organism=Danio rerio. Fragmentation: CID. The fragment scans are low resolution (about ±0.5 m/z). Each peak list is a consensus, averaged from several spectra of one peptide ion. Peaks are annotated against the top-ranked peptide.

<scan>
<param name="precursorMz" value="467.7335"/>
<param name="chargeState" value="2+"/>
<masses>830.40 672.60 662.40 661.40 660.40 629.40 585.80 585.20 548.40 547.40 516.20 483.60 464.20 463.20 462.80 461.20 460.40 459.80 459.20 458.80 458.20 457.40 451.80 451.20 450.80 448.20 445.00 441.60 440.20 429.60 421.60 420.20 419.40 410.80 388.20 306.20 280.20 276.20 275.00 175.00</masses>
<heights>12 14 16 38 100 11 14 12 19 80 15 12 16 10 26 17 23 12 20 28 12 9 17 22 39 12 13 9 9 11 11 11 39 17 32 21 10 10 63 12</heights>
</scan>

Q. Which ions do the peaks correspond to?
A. 175.00 y1, 306.20 y2, 419.40 y3, 547.40 y4, 660.40 y5, 410.80 y6(2+), 275.00 b2, 388.20 b3, 516.20 b4, 629.40 b5, 458.80 prec-H2O(2+), 420.20 y3+i, 548.40 y4+i, 661.40 y5+i

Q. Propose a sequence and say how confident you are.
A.
- NC(+57.02)LQLMR, high

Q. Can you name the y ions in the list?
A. y1, y2, y3, y4, y5 and y6.

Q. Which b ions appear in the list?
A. b2, b3, b4 and b5.

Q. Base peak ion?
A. m/z 660.40 corresponds to y5, i.e. the last 5 residues (LQLMR), charge 1+.

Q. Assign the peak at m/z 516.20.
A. m/z 516.20 is labelled b4, which refers to the first 4 residues (NCLQ), charge 1+.